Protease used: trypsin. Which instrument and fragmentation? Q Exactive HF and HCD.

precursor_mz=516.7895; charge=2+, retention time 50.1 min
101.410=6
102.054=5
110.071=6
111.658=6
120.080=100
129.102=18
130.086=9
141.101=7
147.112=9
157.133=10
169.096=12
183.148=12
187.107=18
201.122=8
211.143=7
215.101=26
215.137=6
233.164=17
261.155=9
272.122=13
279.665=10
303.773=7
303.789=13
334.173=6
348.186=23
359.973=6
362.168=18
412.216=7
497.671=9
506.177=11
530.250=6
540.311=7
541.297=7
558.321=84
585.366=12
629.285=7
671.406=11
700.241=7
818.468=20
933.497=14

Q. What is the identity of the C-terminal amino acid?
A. Lysine, i.e. K.

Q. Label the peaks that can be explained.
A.
y1 +K	147.112
y2 +N	261.155
y3 +S	348.186
y5 +PL	558.321
y5^2+	279.665
y6 +L	671.406
y7 +F	818.468
y8 +D	933.497
b2 +VD	215.101
b3 +F	362.168
y1-H2O	129.102
y1-NH3	130.086
y5-H2O	540.311
y5-NH3	541.297
a2	187.107
a3	334.173
int LP-CO	183.148
int LS	201.122
int LP	211.143
int PLSN	412.216
F immonium	120.080

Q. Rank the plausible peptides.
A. VDFLPLSNK
Certainty: 99%

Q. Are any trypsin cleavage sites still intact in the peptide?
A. None.

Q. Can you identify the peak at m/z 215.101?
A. m/z 215.101, ion b2, the first 2 residues (VD), charge 1+.

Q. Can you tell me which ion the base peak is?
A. The peak at m/z 120.080 is assigned to F immonium, which represents the immonium ion of phenylalanine.

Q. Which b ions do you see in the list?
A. b2 and b3.